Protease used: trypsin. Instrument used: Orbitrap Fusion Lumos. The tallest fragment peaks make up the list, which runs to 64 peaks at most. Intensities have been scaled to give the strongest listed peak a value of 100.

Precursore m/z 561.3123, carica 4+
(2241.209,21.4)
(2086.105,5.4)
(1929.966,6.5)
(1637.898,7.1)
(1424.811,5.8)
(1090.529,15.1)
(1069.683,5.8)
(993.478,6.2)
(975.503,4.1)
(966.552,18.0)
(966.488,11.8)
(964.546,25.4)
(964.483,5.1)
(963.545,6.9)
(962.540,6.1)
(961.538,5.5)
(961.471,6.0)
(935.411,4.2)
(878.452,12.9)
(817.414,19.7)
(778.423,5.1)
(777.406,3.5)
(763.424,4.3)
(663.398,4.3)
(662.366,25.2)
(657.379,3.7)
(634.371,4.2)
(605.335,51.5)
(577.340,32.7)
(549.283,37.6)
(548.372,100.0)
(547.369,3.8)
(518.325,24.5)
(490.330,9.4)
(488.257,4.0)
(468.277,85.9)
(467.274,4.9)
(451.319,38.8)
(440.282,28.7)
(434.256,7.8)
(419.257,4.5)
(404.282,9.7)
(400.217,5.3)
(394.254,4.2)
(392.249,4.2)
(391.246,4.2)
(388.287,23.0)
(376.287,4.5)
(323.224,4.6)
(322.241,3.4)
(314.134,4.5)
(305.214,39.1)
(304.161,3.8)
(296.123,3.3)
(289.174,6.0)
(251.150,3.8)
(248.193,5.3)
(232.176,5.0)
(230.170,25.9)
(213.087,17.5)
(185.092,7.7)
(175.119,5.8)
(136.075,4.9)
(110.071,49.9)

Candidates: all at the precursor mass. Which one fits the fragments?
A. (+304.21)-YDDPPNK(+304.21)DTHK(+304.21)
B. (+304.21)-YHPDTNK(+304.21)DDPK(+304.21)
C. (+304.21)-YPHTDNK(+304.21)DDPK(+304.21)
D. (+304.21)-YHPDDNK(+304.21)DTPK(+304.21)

Choice B, (+304.21)-YHPDTNK(+304.21)DDPK(+304.21). b and y ions matched: 3 for A, 8 for B, 5 for C and 6 for D.

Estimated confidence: 99%
Peak assignments:
  110.071 H immonium
  136.075 Y immonium
  185.092 internal PD-CO
  213.087 internal PD
  296.123 internal PDT-H2O
  305.214 cleaved tag
  314.134 internal PDT
  440.282 a1
  451.319 y1
  468.277 b1
  548.372 y2
  577.340 a2
  605.335 b2
  663.398 y3
  763.424 internal DTNK(+304.21)
  777.406 internal NK(+304.21)DD
  778.423 y4
  817.414 b4
  975.503 internal PDTNK(+304.21)D
  1637.898 y9